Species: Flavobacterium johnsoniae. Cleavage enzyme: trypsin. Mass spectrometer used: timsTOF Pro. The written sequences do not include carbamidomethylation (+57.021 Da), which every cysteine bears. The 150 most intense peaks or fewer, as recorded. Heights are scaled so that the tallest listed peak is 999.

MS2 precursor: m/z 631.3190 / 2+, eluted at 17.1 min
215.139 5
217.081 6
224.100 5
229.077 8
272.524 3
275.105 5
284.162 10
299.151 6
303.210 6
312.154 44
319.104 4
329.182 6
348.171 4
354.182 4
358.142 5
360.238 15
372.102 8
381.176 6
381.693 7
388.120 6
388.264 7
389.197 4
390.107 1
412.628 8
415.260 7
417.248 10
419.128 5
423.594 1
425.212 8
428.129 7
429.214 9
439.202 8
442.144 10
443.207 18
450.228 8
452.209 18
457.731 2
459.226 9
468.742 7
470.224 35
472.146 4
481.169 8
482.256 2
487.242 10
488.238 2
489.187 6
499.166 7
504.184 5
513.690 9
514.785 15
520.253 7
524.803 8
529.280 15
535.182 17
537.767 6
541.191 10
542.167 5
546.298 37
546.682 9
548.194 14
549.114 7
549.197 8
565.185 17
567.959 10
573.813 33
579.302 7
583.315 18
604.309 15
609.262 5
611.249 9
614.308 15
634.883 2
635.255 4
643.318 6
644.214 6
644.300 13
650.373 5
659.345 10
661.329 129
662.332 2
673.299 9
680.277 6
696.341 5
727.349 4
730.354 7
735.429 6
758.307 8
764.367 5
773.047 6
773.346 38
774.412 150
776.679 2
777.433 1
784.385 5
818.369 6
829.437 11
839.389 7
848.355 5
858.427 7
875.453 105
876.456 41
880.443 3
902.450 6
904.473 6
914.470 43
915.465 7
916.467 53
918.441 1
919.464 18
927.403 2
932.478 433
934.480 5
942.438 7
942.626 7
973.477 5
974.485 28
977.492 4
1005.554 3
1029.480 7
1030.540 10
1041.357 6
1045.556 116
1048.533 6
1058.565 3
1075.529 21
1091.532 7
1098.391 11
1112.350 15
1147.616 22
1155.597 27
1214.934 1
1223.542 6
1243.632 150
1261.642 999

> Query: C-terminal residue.
Arginine, i.e. R.

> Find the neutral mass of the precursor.
The value is 1260.623 Da, the product of (m/z − 1.00728) and 2.

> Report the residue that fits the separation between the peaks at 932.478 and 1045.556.
Gap: 113.078 | Match: leucine or isoleucine (L/I) | Residue mass: 113.084

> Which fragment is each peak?
internal-TI = 215.139, b2+ = 217.081, y2+ = 303.210, b3-H2O+ = 312.154, y3+ = 360.238, y9-H2O++ = 457.731, b5-H2O+ = 470.224, b5+ = 488.238, y5-NH3+ = 529.280, y5+ = 546.298, y11++ = 573.813, b6-H2O+ = 583.315, y6-H2O+ = 643.318, y6-NH3+ = 644.300, y6+ = 661.329, y6+ isotope = 662.332, y7+ = 774.412, y8-NH3+ = 858.427, y8+ = 875.453, y8+ isotope = 876.456, y9-H2O+ = 914.470, y9-H2O+ isotope = 915.465, y9+ = 932.478, y10+ = 1045.556, precursor+ = 1261.642

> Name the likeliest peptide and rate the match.
DTIGTIDEGGKR
ID confidence: 99%

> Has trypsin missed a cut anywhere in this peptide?
Number missed: 1, directly after K11.

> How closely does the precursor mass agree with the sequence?
From the calculated m/z, 631.3228, an error of -6.0 ppm follows.

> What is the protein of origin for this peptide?
Cytochrome c oxidase accessory protein FixG (SAMN05444388_105284, A0A1M5P9N8), residues 11 to 22 (shared; other genes: 1).

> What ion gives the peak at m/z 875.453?
The ion y8+ accounts for m/z 875.453: the last 8 residues (TIDEGGKR), charge 1+.